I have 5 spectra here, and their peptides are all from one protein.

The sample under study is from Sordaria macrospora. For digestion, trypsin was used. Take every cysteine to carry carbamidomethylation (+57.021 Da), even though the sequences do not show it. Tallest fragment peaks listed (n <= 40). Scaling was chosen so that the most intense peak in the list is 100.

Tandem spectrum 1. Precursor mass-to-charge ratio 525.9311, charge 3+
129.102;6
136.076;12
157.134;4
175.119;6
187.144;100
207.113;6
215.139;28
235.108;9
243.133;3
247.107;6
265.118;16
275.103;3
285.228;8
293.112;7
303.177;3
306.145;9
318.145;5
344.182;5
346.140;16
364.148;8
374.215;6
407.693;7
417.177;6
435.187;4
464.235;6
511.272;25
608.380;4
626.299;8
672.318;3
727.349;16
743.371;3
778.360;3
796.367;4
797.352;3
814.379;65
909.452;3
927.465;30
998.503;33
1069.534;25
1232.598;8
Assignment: TLEYAALSTDHAQR
Posterior probability: 0.99
Assignments: 136.076 -> immonium Y, 175.119 -> y1, 187.144 -> a2, 207.113 -> internal-YA-28, 215.139 -> b2, 235.108 -> internal-YA, 243.133 -> internal-LE, 265.118 -> internal-EY-28, 275.103 -> internal-EY-18, 293.112 -> internal-EY, 303.177 -> y2, 306.145 -> internal-YAA, 344.182 -> b3, 346.140 -> internal-EYA-18, 364.148 -> internal-EYA, 374.215 -> y3, 407.693 -> y7^2+, 435.187 -> internal-EYAA, 464.235 -> y8^2+, 511.272 -> y4, 626.299 -> y5, 672.318 -> y12-18^2+, 727.349 -> y6, 796.367 -> y7-18, 797.352 -> y7-17, 814.379 -> y7, 909.452 -> y8-18, 927.465 -> y8, 998.503 -> y9, 1069.534 -> y10, 1232.598 -> y11

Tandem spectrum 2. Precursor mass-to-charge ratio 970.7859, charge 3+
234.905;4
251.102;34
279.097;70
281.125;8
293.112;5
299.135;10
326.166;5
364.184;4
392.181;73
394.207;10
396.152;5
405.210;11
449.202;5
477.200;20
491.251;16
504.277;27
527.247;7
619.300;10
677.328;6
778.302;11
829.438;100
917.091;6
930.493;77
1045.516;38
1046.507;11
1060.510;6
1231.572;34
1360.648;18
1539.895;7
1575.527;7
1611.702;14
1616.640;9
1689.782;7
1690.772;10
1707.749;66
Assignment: DYLVWDPNSLPSYEWDTPLDVTER
Posterior probability: 0.99
Assignments: 251.102 -> a2, 279.097 -> b2, 281.125 -> internal-PNS-18, 293.112 -> internal-YE, 299.135 -> internal-PNS, 364.184 -> a3, 392.181 -> b3, 405.210 -> y3, 477.200 -> internal-PSYE, 491.251 -> b4, 504.277 -> y4, 619.300 -> y5, 677.328 -> b5, 778.302 -> internal-PSYEWD, 829.438 -> y7, 930.493 -> y8, 1045.516 -> y9, 1360.648 -> y11, 1689.782 -> y14-18, 1690.772 -> y14-17

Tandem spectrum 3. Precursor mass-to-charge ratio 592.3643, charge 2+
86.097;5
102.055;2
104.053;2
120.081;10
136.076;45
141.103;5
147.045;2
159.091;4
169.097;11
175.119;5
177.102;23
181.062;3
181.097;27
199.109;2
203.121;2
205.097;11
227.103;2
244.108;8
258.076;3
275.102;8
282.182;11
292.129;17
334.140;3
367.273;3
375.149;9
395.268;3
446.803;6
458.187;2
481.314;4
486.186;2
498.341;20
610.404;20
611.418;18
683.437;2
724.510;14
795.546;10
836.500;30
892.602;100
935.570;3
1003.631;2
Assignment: YQPAIIPLLR
Posterior probability: 0.99
Assignments: 86.097 -> immonium L/I, 136.076 -> immonium Y, 141.103 -> internal-PA-28, 169.097 -> internal-PA, 175.119 -> y1, 275.102 -> b2-17, 282.182 -> internal-PAI, 292.129 -> b2, 395.268 -> internal-PAII, 446.803 -> y8^2+, 481.314 -> y4-17, 498.341 -> y4, 611.418 -> y5, 724.510 -> y6, 795.546 -> y7, 892.602 -> y8, 1003.631 -> y9-17
Further peaks fit a co-eluting peptide: GFEMGWMVPEPPKIR (3+, m/z 591.97): 205.097 -> b2, 334.140 -> b3, 610.404 -> y5, 836.500 -> y7, 935.570 -> y8

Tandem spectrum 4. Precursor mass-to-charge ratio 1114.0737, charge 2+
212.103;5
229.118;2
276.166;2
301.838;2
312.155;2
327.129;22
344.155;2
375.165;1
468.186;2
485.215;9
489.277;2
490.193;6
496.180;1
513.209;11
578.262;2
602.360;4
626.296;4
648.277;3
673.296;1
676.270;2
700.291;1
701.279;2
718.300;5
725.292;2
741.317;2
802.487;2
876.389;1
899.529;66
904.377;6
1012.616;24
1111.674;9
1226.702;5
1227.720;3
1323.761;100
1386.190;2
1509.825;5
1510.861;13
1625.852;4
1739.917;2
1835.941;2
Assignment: IDYPNDWPDVIPSIINVTR
Posterior probability: 0.99
Assignments: 212.103 -> internal-PN, 229.118 -> b2, 276.166 -> y2, 312.155 -> internal-PDV, 327.129 -> internal-PND, 375.165 -> internal-YPN, 489.277 -> y4, 490.193 -> internal-DYPN, 513.209 -> internal-PNDW, 602.360 -> y5, 700.291 -> b6-18, 701.279 -> b6-17, 718.300 -> b6, 725.292 -> internal-PNDWPD, 802.487 -> y7, 876.389 -> a7, 899.529 -> y8, 904.377 -> b7, 1012.616 -> y9, 1111.674 -> y10, 1226.702 -> y11, 1323.761 -> y12, 1509.825 -> y13, 1835.941 -> y16

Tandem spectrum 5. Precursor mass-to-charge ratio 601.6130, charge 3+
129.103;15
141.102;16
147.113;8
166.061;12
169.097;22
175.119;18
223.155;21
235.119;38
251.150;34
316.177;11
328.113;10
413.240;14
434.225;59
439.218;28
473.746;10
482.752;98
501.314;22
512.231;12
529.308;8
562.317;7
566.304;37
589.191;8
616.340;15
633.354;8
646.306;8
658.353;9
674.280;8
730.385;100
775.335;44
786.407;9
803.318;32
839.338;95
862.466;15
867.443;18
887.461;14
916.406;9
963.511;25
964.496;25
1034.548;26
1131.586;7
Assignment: HLM[Oxidation]NPDDPHNDQVVR
Posterior probability: 0.99
Assignments: 175.119 -> y1, 223.155 -> a2, 235.119 -> internal-PH, 251.150 -> b2, 328.113 -> internal-PDD, 434.225 -> y7^2+, 473.746 -> y8-18^2+, 482.752 -> y8^2+, 501.314 -> y4, 512.231 -> b4, 616.340 -> y5, 646.306 -> y11^2+, 730.385 -> y6, 775.335 -> b7-64, 839.338 -> b7, 867.443 -> y7, 964.496 -> y8

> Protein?
Importin N-terminal domain-containing protein (SMACR_04965, A0A8S8ZZS3).

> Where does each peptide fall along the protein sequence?
TLEYAALSTDHAQR (49-62), IDYPNDWPDVIPSIINVTR (157-175), HLMNPDDPHNDQVVR (590-604), YQPAIIPLLR (714-723), DYLVWDPNSLPSYEWDTPLDVTER (1027-1050).

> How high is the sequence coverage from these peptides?
The coverage comes to 82 of 1107 residues, or 7%.